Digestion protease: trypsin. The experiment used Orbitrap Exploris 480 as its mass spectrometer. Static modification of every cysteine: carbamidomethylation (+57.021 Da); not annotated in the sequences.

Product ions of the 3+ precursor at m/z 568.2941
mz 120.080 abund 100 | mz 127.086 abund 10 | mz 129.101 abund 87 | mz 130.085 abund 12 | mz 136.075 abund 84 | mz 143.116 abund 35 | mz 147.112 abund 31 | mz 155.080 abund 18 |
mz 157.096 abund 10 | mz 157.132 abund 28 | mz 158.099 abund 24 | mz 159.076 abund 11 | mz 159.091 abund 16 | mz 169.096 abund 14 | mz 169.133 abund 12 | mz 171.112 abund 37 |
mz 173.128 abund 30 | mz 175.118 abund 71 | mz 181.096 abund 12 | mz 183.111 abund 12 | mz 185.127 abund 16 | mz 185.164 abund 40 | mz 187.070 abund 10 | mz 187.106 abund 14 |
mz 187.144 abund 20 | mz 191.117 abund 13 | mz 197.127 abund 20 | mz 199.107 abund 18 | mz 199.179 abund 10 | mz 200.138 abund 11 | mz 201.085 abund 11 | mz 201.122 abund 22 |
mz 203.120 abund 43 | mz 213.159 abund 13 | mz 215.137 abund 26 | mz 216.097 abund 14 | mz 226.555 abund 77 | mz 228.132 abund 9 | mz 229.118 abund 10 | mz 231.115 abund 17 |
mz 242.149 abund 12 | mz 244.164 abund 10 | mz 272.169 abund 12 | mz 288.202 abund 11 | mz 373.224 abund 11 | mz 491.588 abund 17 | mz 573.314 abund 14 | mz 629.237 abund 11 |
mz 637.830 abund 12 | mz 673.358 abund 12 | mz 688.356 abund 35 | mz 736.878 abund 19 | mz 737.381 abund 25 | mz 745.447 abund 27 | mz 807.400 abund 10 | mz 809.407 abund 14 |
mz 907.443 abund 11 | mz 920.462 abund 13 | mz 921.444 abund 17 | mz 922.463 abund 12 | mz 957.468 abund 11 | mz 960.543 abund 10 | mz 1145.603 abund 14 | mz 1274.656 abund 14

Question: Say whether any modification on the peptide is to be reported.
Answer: No, none.

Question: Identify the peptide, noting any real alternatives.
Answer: MVPTEDADVSKELLR (near certain, 99%)

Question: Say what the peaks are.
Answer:
y1 175.118
a2 203.120
b2 231.115
y2 288.202
y13^3 491.588
y10^2 573.314
y11^2 637.830
y12^2 688.356
y13^2 736.878
y13^2 isotope 737.381
y6 745.447
y10 1145.603
y11 1274.656